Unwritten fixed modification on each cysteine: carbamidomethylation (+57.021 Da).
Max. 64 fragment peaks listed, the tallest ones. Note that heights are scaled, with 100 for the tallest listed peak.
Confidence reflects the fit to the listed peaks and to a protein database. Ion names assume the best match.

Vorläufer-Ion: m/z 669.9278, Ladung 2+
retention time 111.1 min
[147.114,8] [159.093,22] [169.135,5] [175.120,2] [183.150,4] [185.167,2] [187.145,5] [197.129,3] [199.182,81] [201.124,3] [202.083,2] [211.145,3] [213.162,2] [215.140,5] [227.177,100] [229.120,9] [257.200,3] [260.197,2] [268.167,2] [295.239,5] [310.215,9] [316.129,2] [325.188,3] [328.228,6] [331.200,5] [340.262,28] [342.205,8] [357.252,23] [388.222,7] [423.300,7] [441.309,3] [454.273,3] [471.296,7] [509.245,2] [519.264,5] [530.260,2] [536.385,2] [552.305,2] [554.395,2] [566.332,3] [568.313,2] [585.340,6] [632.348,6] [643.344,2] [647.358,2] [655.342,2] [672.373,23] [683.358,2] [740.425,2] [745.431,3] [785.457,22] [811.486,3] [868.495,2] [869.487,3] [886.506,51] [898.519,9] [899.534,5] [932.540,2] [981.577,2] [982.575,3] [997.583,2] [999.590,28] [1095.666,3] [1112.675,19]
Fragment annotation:
mz,ion
147.114,y1
260.197,y2
357.252,y3
471.296,y4
585.340,y5
672.373,y6
785.457,y7
886.506,y8
999.590,y9
1112.675,y10
227.177,b2
340.262,b3
554.395,b5
454.273,y4-NH3
568.313,y5-NH3
655.342,y6-NH3
868.495,y8-H2O
869.487,y8-NH3
981.577,y9-H2O
536.385,b5-H2O
199.182,a2
183.150,PL-CO internal
187.145,LT-CO internal
197.129,LT-H2O internal
201.124,LS internal
202.083,SN internal
211.145,PL internal
215.140,LT internal
310.215,LLT-H2O internal
316.129,SNN internal
325.188,NPL internal
328.228,LLT internal
441.309,LLLT internal
Candidates:
  LLLLTLSNNPLK | 0.99
Mods: none
Monoisotopic mass: 1337.8282 Da
Explained intensity: 77%
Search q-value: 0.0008
From protein: Uncharacterized protein (A0A8R2LV52)
Position in protein: 167-178
Probable co-eluting peptide: KKPVALLMHGLLGSADDWLLMGPSK, 4+, precursor 670.13. Ions: b2 257.200, y3 331.200, y4 388.222, y5 519.264, y6 632.348, y7 745.431

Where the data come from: The sample was sourced from Bombyx mori. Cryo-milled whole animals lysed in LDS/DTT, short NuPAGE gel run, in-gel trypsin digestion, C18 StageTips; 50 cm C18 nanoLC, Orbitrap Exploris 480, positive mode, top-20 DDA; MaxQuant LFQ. Recorded for this sample: material: whole animal; time: egg, freshly laid (white); stage: egg. The peptides result from digestion with trypsin. MS instrument: Orbitrap Exploris 480 | fragmentation: HCD.